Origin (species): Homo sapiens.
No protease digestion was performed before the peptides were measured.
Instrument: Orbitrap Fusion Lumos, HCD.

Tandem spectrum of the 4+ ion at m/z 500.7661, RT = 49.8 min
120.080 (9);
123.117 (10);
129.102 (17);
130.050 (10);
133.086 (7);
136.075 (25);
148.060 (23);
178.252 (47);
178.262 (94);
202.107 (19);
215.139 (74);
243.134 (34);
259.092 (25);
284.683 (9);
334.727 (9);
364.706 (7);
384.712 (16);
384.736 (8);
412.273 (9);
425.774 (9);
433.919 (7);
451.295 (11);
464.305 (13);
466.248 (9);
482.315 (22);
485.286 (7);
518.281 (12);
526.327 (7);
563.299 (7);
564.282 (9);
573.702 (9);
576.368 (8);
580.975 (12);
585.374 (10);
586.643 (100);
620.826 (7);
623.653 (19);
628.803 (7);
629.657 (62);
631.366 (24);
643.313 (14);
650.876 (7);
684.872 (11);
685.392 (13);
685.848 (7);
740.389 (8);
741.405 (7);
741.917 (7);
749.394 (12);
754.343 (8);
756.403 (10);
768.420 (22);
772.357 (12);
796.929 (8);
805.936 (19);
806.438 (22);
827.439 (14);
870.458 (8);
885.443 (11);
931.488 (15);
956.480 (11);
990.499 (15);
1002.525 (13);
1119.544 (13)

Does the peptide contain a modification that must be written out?
No, nothing to report.

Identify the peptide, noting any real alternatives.
LEAERAQSIAYHLKIEE (prob. 0.99)

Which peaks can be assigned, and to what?
  586.643 y15^3
  215.139 a2
  629.657 y16^3
  243.134 b2
  136.075 imm. Y
  259.092 y2-H2O
  631.366 y5
  148.060 y1
  806.438 b14^2+i
  768.420 y6
  805.936 b14^2
  384.712 y6^2
  931.488 y7
  1002.525 y8
  518.281 y4
  885.443 b8
  130.050 y1-H2O
  466.248 y7^2
  870.458 y15-H2O^2
  796.929 b14-H2O^2

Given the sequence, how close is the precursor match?
Computed m/z 500.7666, giving -1.1 ppm error.

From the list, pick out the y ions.
y1, y4, y5, y6, y7, y8, y15 and y16.